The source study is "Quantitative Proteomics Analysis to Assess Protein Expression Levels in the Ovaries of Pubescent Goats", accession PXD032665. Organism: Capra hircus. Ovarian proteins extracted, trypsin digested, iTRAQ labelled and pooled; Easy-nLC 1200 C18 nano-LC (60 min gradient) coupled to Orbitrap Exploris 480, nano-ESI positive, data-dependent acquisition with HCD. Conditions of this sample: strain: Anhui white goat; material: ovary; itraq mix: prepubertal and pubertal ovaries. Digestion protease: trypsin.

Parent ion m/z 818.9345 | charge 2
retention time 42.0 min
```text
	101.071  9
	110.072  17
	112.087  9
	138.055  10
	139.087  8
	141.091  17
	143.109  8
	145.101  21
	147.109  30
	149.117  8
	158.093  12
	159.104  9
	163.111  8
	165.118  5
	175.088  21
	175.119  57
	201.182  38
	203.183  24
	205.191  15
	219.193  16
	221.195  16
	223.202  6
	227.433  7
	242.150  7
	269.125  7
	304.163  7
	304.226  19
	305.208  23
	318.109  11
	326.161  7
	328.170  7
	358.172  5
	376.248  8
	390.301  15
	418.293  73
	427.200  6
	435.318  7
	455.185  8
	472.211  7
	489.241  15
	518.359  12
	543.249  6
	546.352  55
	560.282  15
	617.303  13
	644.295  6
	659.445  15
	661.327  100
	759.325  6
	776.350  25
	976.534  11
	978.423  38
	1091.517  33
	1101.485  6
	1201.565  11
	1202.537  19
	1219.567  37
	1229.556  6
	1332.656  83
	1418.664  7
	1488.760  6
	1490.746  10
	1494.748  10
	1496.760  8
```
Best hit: [iTRAQ8plex]-LQIW[Oxidation]DTAGQER (prob. 0.50) or [iTRAQ8plex]-LQLW[Oxidation]DTAGQER (prob. 0.20) or [iTRAQ8plex]-IQLW[Oxidation]DTAGQER (prob. 0.20)
These differ only by I and L, which have the same mass.
Fragment ions (top candidate):
175.119  y1 +R
304.163  y2 +E
489.241  y4 +GQ
560.282  y5 +A
661.327  y6 +T
776.350  y7 +D
978.423  y8 +W[Oxidation]
1091.517  y9 +I
1219.567  y10 +Q
418.293  b1 +[iTRAQ8plex]-L
546.352  b2 +Q
659.445  b3 +I
976.534  b5 +W[Oxidation]D
158.093  y1-NH3
472.211  y4-NH3
543.249  y5-NH3
644.295  y6-NH3
759.325  y7-NH3
1201.565  y10-H2O
1202.537  y10-NH3
390.301  a1
518.359  a2
242.150  int(QI)
318.109  int(W[Oxidation]D)
358.172  int(TAGQ)
101.071  imm(Q)
112.087  imm(R-NH3)